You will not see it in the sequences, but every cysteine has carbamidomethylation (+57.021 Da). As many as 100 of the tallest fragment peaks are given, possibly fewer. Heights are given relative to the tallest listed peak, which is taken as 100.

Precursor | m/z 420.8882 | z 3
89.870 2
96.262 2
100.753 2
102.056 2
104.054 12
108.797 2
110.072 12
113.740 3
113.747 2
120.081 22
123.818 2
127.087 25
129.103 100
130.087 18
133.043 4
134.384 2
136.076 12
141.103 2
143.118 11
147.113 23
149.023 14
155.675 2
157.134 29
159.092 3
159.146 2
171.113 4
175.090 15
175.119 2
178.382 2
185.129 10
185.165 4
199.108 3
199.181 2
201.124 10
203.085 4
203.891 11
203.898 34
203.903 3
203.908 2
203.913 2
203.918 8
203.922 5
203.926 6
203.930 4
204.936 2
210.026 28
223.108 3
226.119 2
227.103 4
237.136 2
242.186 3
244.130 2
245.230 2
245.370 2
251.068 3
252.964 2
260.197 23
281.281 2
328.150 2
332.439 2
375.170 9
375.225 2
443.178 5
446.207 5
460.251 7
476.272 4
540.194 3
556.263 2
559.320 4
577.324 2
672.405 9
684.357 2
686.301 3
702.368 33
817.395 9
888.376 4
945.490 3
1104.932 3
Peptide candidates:
* IAMKDPETDLK | very high, 99%
PTMs: none; Theoretical neutral mass: 1259.6431 Da; Matched intensity: 47%; Bond coverage: 8 of 10; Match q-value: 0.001; Protein match: Glyceraldehyde-3-phosphate dehydrogenase 1 (gapA, A0A1Q9D850); Protein positions: 427-437; Measured neutral mass: 1259.643 Da; Order not fixed by the main ion series: I1-A2, P6-E7
Peak annotations: 129.103 = y1-18; 702.368 = y6; 157.134 = a2; 260.197 = y2; 147.113 = y1; 130.087 = y1-17; 104.054 = immonium M; 185.129 = b2; 817.395 = y7; 375.170 = internal MKD; 443.178 = internal DPET; 446.207 = internal AMKD; 476.272 = y4; 242.186 = y2-18; 945.490 = y8; 684.357 = y6-18; 328.150 = internal PET; 102.056 = immonium E; 375.225 = y3; 556.263 = internal PETDL

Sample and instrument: Digestion: trypsin. Spectrometer: Q Exactive.